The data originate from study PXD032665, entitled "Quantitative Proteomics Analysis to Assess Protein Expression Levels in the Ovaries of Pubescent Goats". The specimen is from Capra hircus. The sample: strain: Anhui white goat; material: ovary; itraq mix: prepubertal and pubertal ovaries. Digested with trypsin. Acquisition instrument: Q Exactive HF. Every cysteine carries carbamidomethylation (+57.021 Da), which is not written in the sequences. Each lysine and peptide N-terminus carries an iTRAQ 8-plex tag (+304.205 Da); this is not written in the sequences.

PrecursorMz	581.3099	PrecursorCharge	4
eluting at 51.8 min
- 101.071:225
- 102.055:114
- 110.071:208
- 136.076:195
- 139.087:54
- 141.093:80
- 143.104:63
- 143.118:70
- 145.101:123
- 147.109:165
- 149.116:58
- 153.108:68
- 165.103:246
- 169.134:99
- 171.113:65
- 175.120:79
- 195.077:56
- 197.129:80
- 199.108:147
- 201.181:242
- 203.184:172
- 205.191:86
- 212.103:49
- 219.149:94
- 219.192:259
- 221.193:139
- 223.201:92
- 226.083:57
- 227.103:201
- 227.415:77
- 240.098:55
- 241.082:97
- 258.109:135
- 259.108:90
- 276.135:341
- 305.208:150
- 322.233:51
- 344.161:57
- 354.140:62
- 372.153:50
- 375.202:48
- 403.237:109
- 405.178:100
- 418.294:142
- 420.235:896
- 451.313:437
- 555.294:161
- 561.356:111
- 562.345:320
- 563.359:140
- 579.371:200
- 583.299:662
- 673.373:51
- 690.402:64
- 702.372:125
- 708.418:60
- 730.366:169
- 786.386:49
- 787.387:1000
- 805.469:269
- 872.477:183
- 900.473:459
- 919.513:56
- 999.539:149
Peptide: DYFGLVFQENPEQK 0.99
Modifications: only the fixed ones | Chemical formula: C93[13C]14H160N24[15N]2O31 | Explained intensity: 64% | Bond coverage: 11 of 13
Peak labels: 451.313 = y1; 579.371 = y2; 708.418 = y3; 805.469 = y4; 403.237 = y4 2+; 919.513 = y5; 420.235 = b1; 583.299 = b2; 730.366 = b3; 787.387 = b4; 900.473 = b5; 999.539 = b6; 562.345 = y2-NH3; 690.402 = y3-H2O; 702.372 = a3; 872.477 = a5; 143.118 = internal GL-CO; 171.113 = internal GL; 199.108 = internal PE-CO; 212.103 = internal NP; 227.103 = internal PE; 240.098 = internal QE-H2O; 258.109 = internal QE; 276.135 = internal FQ; 375.202 = internal VFQ; 101.071 = Imm-Q; 102.055 = Imm-E; 136.076 = Imm-Y